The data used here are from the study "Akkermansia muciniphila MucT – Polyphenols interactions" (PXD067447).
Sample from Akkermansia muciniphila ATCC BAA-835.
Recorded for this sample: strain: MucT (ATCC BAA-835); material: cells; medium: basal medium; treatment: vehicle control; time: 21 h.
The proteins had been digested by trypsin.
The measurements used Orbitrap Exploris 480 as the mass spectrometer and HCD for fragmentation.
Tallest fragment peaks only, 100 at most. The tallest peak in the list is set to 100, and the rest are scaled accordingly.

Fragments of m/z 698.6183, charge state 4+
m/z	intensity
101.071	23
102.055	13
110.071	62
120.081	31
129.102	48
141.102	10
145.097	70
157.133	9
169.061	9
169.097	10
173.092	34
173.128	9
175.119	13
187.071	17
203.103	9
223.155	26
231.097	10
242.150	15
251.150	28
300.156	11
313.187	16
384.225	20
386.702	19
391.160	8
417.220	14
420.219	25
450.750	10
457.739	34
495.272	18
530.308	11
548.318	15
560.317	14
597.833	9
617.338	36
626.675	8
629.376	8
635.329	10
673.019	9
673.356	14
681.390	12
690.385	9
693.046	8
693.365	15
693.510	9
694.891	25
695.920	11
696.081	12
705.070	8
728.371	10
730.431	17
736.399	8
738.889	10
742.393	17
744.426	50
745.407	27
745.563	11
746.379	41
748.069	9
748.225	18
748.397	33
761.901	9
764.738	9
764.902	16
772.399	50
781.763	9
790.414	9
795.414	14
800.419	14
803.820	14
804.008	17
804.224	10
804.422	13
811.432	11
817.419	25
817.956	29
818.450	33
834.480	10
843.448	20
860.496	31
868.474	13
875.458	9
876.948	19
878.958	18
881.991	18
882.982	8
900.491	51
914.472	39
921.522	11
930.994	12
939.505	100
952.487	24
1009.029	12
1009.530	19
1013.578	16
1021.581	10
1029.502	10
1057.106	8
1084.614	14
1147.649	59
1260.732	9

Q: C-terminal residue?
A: R, arginine.

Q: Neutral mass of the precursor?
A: Subtract 1.00728 from the m/z and multiply the result by 4: 2790.444 Da.

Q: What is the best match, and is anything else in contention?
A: KMRPLRPHIQMVFQDPAESLNQR (prob. 0.99)

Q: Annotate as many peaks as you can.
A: 175.119 [y1], 417.220 [y3], 530.308 [y4], 617.338 [y5], 746.379 [y6], 817.419 [y7], 914.472 [y8], 457.739 [y8²⁺], 1029.502 [y9], 629.376 [b10²⁺], 694.891 [b11²⁺], 744.426 [b12²⁺], 817.956 [b13²⁺], 881.991 [b14²⁺], 939.505 [b15²⁺], 626.675 [b15³⁺], 728.371 [y6-H2O], 930.994 [b15-NH3²⁺], 391.160 [int(FQD)], 101.071 [imm(Q)], 102.055 [imm(E)], 110.071 [imm(H)], 120.081 [imm(F)], 818.450 [b13²⁺ M+1]